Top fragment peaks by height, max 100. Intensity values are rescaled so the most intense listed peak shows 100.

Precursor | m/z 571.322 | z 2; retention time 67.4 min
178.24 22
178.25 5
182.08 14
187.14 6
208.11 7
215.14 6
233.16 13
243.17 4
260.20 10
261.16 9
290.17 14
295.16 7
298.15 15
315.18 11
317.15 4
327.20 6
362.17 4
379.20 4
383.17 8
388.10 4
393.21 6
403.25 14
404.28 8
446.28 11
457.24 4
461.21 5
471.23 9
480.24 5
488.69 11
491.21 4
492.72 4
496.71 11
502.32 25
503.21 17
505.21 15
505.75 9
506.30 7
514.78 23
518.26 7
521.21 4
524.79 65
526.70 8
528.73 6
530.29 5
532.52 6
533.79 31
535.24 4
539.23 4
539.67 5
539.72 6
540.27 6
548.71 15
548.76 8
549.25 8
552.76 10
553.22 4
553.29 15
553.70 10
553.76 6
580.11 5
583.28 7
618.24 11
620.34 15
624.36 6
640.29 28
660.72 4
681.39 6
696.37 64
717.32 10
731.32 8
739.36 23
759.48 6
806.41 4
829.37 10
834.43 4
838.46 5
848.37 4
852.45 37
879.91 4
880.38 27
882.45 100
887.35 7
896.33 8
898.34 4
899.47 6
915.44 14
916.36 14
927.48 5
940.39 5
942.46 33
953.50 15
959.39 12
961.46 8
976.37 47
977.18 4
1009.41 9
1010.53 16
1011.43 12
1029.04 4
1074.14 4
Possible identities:
- (pyro)-QRDSLLWKL (leaning)
- RPVDDIWKL (doubtful)
More than one sequence is compatible with the scan.
Measured neutral mass: 1140.629 Da
Peak labels, assuming the first: 243.17 [y2-NH3], 260.20 [y2], 383.17 [b3], 446.28 [y3], 583.28 [b5], 696.37 [b6], 759.48 [y6], 882.45 [b7], 1010.53 [b8]

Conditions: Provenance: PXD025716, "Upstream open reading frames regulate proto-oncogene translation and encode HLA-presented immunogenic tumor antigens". Organism of origin: Homo sapiens. The sample: material: CD34-enriched hematopoietic progenitor cells from mobilized blood; clinical group: benign (no hematological malignancy); extract: HLA class I peptides (W6/32 immunoaffinity); method: nano-LC-MS/MS, Orbitrap Fusion Lumos, CID, positive. No protease was added before measurement. Peptide fragmentation: CID.